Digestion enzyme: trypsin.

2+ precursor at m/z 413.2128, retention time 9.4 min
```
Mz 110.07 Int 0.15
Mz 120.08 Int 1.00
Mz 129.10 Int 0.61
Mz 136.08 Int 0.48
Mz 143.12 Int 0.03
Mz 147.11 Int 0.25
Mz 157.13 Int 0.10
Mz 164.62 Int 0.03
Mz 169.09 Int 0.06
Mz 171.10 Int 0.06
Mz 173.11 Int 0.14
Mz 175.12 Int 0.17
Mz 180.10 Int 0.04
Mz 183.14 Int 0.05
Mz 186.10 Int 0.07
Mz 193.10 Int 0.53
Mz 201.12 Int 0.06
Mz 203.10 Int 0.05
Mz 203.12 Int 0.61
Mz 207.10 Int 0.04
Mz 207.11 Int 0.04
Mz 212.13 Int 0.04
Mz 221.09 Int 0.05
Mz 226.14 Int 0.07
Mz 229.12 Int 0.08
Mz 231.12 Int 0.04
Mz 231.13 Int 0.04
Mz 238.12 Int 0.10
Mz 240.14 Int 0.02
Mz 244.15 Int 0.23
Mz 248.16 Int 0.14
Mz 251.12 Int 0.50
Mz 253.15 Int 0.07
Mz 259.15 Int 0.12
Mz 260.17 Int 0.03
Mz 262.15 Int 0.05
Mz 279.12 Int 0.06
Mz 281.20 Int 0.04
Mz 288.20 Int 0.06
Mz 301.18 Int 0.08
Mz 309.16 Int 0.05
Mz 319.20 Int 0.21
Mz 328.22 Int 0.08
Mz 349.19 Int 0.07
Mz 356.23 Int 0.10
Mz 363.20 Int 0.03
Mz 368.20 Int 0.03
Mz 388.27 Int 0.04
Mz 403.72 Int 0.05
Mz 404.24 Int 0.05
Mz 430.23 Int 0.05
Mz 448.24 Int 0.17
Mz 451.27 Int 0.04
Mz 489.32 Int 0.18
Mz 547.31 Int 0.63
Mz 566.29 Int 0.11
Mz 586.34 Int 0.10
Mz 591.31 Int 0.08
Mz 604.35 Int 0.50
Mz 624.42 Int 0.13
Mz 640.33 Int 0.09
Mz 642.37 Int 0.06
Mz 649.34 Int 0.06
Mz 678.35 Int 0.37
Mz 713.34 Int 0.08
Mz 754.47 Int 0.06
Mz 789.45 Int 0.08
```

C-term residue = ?
Lysine (K)

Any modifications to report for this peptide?
No, there is none to report.

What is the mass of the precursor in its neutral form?
Computed: 824.411 Da. Method: (m/z − 1.00728) × 2.

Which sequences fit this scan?
FMVEATK
Assignment confidence: 0.99

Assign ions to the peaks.
120.08: imm. F
147.11: y1
231.13: y2-NH3
248.16: y2
251.12: a2
279.12: b2
319.20: y3
430.23: y4-H2O
448.24: y4
547.31: y5
678.35: y6

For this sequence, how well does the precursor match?
A theoretical m/z of 413.2124 puts the error at +1.0 ppm.

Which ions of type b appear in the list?
b2.

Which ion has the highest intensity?
The identity of the m/z 120.08 peak is imm. F: the immonium ion of phenylalanine.

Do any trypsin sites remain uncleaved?
No site was missed.